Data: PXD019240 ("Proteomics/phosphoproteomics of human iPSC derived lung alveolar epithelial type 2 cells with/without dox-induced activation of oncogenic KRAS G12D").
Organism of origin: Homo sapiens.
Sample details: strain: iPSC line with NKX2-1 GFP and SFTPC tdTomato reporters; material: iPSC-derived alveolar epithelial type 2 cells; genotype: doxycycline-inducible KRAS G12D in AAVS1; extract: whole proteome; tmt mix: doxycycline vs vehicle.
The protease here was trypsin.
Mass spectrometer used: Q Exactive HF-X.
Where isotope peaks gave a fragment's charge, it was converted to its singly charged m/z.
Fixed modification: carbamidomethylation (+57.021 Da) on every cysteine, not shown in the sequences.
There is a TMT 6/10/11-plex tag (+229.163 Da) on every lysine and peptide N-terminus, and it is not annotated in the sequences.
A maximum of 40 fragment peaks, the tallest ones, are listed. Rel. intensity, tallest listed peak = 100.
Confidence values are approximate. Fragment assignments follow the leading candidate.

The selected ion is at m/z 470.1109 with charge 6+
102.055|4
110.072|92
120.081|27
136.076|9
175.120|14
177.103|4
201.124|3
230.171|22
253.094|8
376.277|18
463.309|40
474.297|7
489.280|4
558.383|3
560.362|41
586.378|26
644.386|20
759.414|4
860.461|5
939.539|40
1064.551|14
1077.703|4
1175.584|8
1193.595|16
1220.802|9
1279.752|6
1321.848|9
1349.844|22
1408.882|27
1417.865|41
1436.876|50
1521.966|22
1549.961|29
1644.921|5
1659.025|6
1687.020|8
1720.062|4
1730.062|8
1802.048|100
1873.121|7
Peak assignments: 376.277 y1+, 463.309 y2+, 560.362 y3+, 1220.802 b4+, 1349.844 b5+, 1436.876 b6+, 1549.961 b7+, 1687.020 b8+, 1802.048 b9+, 1321.848 a5+, 1408.882 a6+, 1521.966 a7+, 1659.025 a8+, 201.124 int(SI), 253.094 int(HD), 102.055 E immonium, 110.072 H immonium, 120.081 F immonium, 230.171 tag ion
Ranking:
1. KKFEESIHDVAFHPSK 0.99
Modified residues: only the fixed ones
Chemical formula: C119[13C]16H211N27[15N]4O33
Theoretical neutral mass: 2814.6204 Da
Precursor mass error: +0.5 ppm
Intensity explained: 68%
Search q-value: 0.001
Protein match: Striatin (STRN, O43815)
Residues: 749-764
Organism: Homo sapiens
Order taken from the database: K1-E4, V10-H13